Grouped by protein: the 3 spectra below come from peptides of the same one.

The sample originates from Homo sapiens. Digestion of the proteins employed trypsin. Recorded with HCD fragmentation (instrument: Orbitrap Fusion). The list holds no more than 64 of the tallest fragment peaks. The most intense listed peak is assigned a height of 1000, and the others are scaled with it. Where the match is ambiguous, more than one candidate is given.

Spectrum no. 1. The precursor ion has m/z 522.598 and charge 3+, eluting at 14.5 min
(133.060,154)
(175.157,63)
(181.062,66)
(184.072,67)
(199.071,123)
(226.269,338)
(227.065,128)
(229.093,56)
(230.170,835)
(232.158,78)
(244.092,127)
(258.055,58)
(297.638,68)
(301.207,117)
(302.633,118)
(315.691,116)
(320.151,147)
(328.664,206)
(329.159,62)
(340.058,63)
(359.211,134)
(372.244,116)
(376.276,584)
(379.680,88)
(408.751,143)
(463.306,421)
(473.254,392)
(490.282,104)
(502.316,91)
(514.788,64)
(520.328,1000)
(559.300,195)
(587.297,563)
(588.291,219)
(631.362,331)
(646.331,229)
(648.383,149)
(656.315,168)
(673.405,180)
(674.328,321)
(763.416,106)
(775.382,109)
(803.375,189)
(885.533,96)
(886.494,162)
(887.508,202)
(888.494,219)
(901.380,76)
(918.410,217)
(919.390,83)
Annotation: y1 (376.276); y2 (463.306); y2^2+ (232.158); y3 (520.328); y4 (648.383); y5 (763.416); b1 (359.211); b2 (473.254); b3 (587.297); b4 (674.328); b5 (803.375); b6 (918.410); y3-H2O (502.316); y4-NH3 (631.362); y4-H2O^2+ (315.691); b4-H2O (656.315); b6-NH3 (901.380); a3 (559.300); a4 (646.331); int(NN) (229.093); int(DQ) (244.092); cleaved tag (230.170)
Sequence: [TMT6plex]-ENNSEDQGSK[TMT6plex] (0.99)

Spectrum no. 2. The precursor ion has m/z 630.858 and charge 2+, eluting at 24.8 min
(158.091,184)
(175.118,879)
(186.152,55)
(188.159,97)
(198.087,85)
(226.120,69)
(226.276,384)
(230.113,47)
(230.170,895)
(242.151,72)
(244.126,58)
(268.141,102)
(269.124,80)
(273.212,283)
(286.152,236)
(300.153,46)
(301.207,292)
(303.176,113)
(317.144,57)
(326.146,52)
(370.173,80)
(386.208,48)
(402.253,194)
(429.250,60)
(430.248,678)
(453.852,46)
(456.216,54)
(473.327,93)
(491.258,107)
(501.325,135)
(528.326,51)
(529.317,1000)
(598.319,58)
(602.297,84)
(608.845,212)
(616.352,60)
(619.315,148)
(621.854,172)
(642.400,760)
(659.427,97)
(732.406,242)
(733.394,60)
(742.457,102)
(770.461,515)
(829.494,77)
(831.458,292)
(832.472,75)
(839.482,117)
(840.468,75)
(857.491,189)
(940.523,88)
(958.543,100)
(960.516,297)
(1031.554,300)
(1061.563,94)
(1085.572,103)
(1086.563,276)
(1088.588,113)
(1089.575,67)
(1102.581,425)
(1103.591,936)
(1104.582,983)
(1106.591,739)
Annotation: y1 (175.118); y2 (303.176); y4 (491.258); y5 (619.315); y6 (732.406); y7 (831.458); y8 (960.516); b1 (301.207); b2 (430.248); b3 (529.317); b4 (642.400); b5 (770.461); b6 (857.491); b7 (958.543); y1-NH3 (158.091); y2-NH3 (286.152); y3-H2O (386.208); y5-NH3 (602.297); b6-H2O (839.482); b6-NH3 (840.468); b7-H2O (940.523); a1 (273.212); a2 (402.253); a3 (501.325); a6 (829.494); precursor-H2O^2+ (621.854); int(TQ) (230.113); int(LQ) (242.151); int(QST) (317.144); cleaved tag (230.170)
Sequence: [TMT6plex]-AEVLQSTQR (0.99)

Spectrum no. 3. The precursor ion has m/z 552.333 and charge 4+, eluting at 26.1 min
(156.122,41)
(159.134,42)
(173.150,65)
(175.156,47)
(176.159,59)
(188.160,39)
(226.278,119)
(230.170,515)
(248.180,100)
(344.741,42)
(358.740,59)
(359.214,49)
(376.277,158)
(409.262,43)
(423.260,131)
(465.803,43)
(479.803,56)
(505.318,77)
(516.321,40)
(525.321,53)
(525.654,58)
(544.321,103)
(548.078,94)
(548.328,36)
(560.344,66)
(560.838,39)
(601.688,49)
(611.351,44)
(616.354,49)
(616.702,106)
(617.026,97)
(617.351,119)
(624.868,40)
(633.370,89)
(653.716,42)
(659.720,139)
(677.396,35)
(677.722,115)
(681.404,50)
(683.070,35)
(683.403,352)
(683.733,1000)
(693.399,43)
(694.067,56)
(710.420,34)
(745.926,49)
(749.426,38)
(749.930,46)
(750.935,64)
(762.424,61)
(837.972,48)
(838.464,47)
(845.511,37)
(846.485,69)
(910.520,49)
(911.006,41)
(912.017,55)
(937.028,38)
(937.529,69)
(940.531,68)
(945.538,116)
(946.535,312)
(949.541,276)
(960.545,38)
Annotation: y1 (376.277); y2 (505.318); y3 (633.370); y4 (762.424); y5^2+ (560.344); y6^2+ (624.868); y7^2+ (681.404); y8^2+ (745.926); y9^3+ (616.702); b1 (359.214); b2^2+ (358.740); b3 (845.511); b3^2+ (423.260); b4^2+ (479.803); b5^2+ (544.321); b7^3+ (525.321); y3-NH3 (616.354); precursor-NH3^4+ (548.078); cleaved tag (230.170); b7^3+ isotope (525.654); precursor-NH3^4+ isotope (548.328)
Sequence: [TMT6plex]-EK[TMT6plex]ELEK[TMT6plex]EQEK[TMT6plex] (0.99)

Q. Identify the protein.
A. Protein PRRC2C (PRRC2C, Q9Y520).